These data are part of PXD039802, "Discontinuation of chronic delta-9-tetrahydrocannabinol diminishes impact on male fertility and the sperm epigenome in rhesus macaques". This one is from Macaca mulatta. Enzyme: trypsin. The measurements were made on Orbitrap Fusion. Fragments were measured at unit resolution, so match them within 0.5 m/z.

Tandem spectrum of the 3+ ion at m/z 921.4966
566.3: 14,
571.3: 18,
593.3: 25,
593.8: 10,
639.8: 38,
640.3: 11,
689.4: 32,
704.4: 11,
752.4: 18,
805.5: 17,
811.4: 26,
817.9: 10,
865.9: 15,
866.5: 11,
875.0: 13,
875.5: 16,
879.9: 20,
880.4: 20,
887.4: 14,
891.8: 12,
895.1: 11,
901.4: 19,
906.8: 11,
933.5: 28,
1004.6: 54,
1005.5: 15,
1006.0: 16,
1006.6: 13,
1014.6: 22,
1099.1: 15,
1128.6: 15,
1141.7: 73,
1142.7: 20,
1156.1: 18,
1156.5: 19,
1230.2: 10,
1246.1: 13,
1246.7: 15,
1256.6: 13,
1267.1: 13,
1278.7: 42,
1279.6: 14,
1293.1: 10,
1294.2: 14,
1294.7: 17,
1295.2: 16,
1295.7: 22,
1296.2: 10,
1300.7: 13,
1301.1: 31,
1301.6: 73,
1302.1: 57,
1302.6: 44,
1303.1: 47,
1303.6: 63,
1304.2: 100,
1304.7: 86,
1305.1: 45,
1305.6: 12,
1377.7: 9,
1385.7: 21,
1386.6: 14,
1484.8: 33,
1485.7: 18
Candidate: [TMTpro]-FNWYVNGAEVHHAQTK[TMTpro]PR, 0.99
Molecular formula: C114[13C]14H190N32[15N]4O32; Calculated monoisotopic mass: 2761.4698 Da; Bond coverage: 15 of 17; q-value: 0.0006
What each peak is: 1141.7 -> y7, 1004.6 -> y6, 1278.7 -> y8, 639.8 -> y8^2, 1484.8 -> b10, 689.4 -> y9^2, 933.5 -> y5, 811.4 -> b11^2, 1014.6 -> b5, 1385.7 -> b9, 880.4 -> b12^2, 1142.7 -> y7 isotope, 1485.7 -> b10 isotope, 571.3 -> y7^2, 752.4 -> b3, 1156.1 -> y17^2, 805.5 -> y4, 1294.7 -> b17^2, 875.5 -> y13^2, 1006.0 -> y15^2, 1246.7 -> b16^2, 1128.6 -> b6, 1005.5 -> y6 isotope, 1099.1 -> y16^2, 566.3 -> b2, 1279.6 -> y8 isotope, 1386.6 -> b9 isotope, 1256.6 -> b8, 704.4 -> y3, 817.9 -> y12^2, 1377.7 -> y9